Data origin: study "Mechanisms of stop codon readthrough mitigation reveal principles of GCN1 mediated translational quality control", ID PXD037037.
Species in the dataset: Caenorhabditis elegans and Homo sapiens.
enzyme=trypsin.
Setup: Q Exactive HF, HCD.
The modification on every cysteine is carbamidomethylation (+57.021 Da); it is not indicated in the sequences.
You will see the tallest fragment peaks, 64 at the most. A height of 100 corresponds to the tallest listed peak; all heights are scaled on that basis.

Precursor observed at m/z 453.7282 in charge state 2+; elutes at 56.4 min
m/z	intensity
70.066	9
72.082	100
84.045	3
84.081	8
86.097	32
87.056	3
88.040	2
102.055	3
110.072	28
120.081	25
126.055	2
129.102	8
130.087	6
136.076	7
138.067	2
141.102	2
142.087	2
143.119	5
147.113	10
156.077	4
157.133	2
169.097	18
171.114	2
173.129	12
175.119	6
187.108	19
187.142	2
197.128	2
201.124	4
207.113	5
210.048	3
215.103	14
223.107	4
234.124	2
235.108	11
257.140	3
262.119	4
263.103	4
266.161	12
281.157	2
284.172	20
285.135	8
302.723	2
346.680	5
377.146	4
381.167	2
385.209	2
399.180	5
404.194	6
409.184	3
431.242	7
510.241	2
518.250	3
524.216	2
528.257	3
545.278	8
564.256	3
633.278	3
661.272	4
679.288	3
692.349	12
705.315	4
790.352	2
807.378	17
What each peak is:
* 147.113 = y1 +K
* 284.172 = y2 +H
* 431.242 = y3 +F
* 545.278 = y4 +N
* 692.349 = y5 +F
* 346.680 = y5++
* 807.378 = y6 +D
* 404.194 = y6++
* 215.103 = b2 +VD
* 129.102 = y1-H2O
* 130.087 = y1-NH3
* 266.161 = y2-H2O
* 528.257 = y4-NH3
* 790.352 = y6-NH3
* 187.108 = a2
* 234.124 = FN-CO internal
* 235.108 = DF-CO internal
* 257.140 = FH-CO internal
* 262.119 = FN internal
* 263.103 = DF internal
* 285.135 = FH internal
* 377.146 = DFN internal
* 399.180 = NFH internal
* 524.216 = DFNF internal
* 72.082 = immonium V
* 84.081 = immonium K-NH3
* 87.056 = immonium N
* 88.040 = immonium D
* 110.072 = immonium H
* 120.081 = immonium F
Best hit: VDFNFHK
Match confidence: firm, 99%
Modified residues: none | Elemental formula: C43H59N11O11 | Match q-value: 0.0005 | Organism: Caenorhabditis elegans | Observed mass: 905.442 Da | Order not fixed by the main ion series: none